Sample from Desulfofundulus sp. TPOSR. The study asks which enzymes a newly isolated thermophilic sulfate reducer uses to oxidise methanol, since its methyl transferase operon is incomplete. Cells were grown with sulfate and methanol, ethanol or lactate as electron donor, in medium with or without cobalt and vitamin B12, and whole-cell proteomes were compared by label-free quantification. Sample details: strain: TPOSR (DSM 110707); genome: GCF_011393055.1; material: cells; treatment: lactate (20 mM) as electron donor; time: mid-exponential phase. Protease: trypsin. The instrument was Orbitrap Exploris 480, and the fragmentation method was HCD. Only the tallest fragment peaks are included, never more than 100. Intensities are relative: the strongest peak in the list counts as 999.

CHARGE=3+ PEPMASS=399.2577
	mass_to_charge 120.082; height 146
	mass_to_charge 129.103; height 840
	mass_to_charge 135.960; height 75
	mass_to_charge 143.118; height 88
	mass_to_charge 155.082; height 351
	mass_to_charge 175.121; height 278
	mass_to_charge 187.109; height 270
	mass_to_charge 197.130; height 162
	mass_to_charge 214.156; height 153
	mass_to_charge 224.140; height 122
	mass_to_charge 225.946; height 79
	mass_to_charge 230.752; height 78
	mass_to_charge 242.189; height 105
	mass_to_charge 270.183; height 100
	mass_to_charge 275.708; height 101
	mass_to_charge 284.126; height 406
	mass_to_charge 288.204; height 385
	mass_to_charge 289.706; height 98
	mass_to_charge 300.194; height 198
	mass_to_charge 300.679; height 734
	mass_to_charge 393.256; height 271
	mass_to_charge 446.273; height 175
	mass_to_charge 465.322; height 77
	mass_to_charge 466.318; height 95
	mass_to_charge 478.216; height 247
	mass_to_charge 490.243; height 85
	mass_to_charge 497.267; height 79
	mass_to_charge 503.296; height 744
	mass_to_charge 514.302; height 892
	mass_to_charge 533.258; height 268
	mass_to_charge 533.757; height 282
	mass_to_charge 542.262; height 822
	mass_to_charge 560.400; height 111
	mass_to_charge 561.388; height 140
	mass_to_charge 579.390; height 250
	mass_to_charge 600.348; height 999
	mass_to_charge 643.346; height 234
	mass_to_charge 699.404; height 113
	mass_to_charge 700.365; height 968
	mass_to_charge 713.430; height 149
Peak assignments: y6 at 600.348 | y5 at 503.296 | y6(2+) at 300.679 | y2 at 288.204 | y1 at 175.121 | precursor-H2O(3+) at 393.256 | b5-NH3 at 579.390 | y4 at 446.273 | a2 at 214.156 | y7 at 713.430 | b2-H2O at 224.140 | b5-H2O(2+) at 289.706 | b4-H2O at 465.322
Likeliest peptide: QLLKLPGGTIR
Match confidence: confident
Also possible: none in contention
Modified residues: none
Error: +5.4 ppm
Share of listed intensity explained: 38%
Backbone bonds with an ion: 6 of 10
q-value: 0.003
Precursor neutral mass: 1194.751 Da